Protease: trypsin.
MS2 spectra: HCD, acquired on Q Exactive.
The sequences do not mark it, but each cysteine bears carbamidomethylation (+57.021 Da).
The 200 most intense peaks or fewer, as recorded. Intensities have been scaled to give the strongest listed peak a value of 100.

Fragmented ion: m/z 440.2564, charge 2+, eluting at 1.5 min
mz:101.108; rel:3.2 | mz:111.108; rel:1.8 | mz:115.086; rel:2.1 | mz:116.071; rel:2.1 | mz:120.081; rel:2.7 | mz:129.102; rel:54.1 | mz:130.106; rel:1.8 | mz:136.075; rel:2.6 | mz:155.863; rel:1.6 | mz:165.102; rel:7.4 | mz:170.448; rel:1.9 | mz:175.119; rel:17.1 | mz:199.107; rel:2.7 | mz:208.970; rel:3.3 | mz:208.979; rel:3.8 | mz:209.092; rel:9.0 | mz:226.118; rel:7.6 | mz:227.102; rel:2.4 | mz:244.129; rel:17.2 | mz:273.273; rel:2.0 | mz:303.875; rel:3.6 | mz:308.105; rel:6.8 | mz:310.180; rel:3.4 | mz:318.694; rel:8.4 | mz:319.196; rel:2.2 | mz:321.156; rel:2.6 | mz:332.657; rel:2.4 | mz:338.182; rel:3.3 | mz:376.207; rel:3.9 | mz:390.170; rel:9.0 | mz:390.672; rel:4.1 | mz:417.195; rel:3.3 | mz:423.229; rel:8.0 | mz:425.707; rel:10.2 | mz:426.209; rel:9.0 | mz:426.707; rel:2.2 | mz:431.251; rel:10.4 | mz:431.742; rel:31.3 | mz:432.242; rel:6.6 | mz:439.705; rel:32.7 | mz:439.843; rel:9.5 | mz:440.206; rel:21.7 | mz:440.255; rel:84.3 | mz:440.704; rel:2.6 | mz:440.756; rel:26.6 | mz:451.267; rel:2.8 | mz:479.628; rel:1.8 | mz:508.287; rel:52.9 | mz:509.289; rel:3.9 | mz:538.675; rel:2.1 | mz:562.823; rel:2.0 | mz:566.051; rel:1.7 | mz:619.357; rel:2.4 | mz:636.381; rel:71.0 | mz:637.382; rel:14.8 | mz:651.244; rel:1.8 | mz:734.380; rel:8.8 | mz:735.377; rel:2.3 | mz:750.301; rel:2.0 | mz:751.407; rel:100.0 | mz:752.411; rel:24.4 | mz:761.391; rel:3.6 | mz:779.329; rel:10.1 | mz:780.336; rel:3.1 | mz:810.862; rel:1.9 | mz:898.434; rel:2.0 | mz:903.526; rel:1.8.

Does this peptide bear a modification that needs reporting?
No, nothing to report.

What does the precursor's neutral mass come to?
The m/z less the proton mass (1.00728), all multiplied by 2, is 878.498 Da.

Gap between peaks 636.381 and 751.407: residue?
The step is 115.026; aspartate (D) has residue mass 115.027 and matches it.

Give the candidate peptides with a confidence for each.
- KDKGIYR	near certain, 99%

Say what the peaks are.
- a1, 101.108
- imm Y, 136.075
- y1, 175.119
- b2-H2O, 226.118
- b2-NH3, 227.102
- b2, 244.129
- y5-NH3²⁺, 310.180
- y5²⁺, 318.694
- y5²⁺ iso1, 319.196
- y2-NH3, 321.156
- y2, 338.182
- y6²⁺, 376.207
- p-H2O²⁺, 431.251
- p-NH3²⁺, 431.742
- p-NH3²⁺ iso1, 432.242
- p²⁺, 440.255
- p²⁺ iso1, 440.756
- y3, 451.267
- y4, 508.287
- y4 iso1, 509.289
- y5-NH3, 619.357
- y5, 636.381
- y5 iso1, 637.382
- y6-NH3, 734.380
- y6-NH3 iso1, 735.377
- y6, 751.407
- y6 iso1, 752.411

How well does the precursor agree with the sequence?
m/z calculated: 440.2560. Resulting error: +1.0 ppm.

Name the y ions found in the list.
y1, y2, y3, y4, y5 and y6.

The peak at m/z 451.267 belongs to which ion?
m/z 451.267 is due to y3, that is, the last 3 residues (IYR), charge 1+.

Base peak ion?
At m/z 751.407: y6, corresponding to the last 6 residues (DKGIYR), charge 1+.